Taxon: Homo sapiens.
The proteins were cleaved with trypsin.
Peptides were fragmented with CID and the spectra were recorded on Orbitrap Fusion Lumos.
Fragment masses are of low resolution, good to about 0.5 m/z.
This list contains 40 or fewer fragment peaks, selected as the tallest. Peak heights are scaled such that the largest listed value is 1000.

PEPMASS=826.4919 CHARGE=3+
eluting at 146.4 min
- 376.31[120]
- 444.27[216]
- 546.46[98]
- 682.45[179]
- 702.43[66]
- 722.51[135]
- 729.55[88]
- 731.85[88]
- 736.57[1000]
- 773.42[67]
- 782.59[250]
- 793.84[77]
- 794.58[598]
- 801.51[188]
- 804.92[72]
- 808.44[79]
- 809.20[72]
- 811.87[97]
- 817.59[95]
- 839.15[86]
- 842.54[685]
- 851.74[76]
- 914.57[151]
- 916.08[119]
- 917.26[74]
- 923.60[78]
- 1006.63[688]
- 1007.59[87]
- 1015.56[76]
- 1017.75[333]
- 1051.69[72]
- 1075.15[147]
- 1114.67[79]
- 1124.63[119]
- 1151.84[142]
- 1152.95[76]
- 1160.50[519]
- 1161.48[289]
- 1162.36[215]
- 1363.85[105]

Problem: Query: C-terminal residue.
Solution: Lysine [K].

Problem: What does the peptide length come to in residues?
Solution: 17 residues long.

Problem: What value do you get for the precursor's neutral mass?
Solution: With 1.00728 as the proton mass, (m/z − 1.00728) × 3 = 2476.454 Da.

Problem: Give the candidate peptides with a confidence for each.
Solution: (+229.16)-VDSNGVITVK(+229.16)PDFTGLK(+229.16)
Certainty: 99%

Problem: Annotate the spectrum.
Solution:
y1 +K(+229.16): 376.31
y3 +GL: 546.46
y5 +FT: 794.58
y7 +PD: 1006.63
y8 +K(+229.16): 1363.85
y8^2+: 682.45
y9^2+ +V: 731.85
y10^2+ +T: 782.59
y11^2+ +I: 839.15
y15^2+: 1017.75
y16^2+ +D: 1075.15
b2 +(+229.16)-VD: 444.27
b5 +SNG: 702.43
b6 +V: 801.51
b7 +I: 914.57
b8 +T: 1015.56
b9 +V: 1114.67
b10^2+ +K(+229.16): 736.57
b12^2+ +PD: 842.54
b13^2+ +F: 916.08
b16^2+ +TGL: 1051.69
y7 iso1: 1007.59

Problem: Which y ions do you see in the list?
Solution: y1, y3, y5, y7, y8, y9, y10, y11, y15 and y16.

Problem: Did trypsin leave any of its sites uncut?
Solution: The peptide contains none.

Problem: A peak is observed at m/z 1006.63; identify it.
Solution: That's y7 at m/z 1006.63, in other words the last 7 residues (PDFTGLK), charge 1+.

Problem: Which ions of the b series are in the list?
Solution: b2, b5, b6, b7, b8, b9, b10, b12, b13 and b16.